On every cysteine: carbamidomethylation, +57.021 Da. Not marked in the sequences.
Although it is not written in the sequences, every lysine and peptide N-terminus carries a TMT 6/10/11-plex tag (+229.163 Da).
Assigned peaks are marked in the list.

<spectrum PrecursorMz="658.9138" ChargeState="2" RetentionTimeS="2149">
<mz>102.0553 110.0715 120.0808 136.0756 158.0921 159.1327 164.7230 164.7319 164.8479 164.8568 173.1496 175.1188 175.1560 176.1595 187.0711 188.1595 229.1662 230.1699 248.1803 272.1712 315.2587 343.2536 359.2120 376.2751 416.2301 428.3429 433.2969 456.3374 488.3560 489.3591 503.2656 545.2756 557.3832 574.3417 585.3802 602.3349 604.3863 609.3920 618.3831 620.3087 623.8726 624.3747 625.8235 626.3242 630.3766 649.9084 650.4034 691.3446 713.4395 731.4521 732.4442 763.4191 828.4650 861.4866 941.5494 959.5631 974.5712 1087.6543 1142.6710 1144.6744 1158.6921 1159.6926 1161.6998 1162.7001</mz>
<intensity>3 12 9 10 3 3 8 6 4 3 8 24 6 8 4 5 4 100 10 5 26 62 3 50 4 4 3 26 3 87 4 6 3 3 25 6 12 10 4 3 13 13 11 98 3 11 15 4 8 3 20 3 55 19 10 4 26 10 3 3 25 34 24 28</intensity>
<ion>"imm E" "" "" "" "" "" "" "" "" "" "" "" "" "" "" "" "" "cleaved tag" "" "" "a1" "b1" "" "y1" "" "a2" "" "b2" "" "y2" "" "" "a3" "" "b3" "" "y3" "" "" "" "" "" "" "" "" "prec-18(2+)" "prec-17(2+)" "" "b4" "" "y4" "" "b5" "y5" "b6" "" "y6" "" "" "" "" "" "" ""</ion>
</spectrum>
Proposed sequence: LLEQDIK
Probability: 0.99
Runners-up: none
Calculated mass: 1315.8117 Da; Bond coverage: 6 of 6; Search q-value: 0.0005; Observed mass: 1315.813 Da; Order not fixed by the main ion series: none

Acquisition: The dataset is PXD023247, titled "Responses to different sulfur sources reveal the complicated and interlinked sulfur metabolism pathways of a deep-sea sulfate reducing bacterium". The sample was taken from Oceanidesulfovibrio marinus. Sample conditions: run type: fraction series; strain: CS1; material: cells. The digest was prepared with trypsin. The mass spectrometer used was Q Exactive Plus, with HCD as the fragmentation method.